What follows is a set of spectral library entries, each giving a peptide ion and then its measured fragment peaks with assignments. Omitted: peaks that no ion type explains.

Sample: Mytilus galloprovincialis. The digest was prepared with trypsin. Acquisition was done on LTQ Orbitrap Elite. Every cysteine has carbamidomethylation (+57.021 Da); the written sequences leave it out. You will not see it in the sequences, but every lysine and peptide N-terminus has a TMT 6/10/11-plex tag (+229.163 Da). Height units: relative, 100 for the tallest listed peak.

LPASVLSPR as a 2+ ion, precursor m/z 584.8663
112.087	3	Imm-R-NH3
175.118	12	y1
230.170	100	intact tag
238.118	4	int. PAS-H2O
255.145	16	y2-NH3
256.129	13	int. PAS
272.171	11	y2
315.259	33	a1
342.176	3	y3-NH3
343.254	26	b1
355.197	12	int. PASV
359.204	3	y3
472.290	5	y4
511.343	3	b3
570.379	2	a4
580.363	3	b4-H2O
598.375	14	b4
658.384	5	y6
669.446	6	a5
697.444	12	b5
729.425	8	y7
808.460	4	y8-H2O
810.529	4	b6
826.477	48	y8
Assignment confidence: 0.99

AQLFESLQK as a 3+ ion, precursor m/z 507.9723
101.071	5	Imm-Q
102.055	6	Imm-E
120.081	86	Imm-F
230.170	46	intact tag
277.118	6	int. FE
301.207	31	b1
376.276	47	y1
401.271	15	a2
429.265	100	b2
487.307	24	y2-NH3
504.334	68	y2
514.354	30	a3
542.349	84	b3
617.420	11	y3
661.423	14	a4
689.419	34	b4
704.452	21	y4
790.464	10	a5
818.460	26	b5
833.491	8	y5
887.477	8	b6-H2O
905.492	7	b6
Assignment confidence: 0.99

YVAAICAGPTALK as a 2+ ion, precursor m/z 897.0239
230.170	100	intact tag
365.238	24	a1
376.275	33	y1
393.233	38	b1
464.306	17	a2
489.361	10	y2
492.301	23	b2
560.397	6	y3
563.339	51	b3
634.376	54	b4
747.460	14	b5
758.497	11	y5
815.517	14	y6
907.487	8	b6
1046.586	7	y8
Assignment confidence: 0.99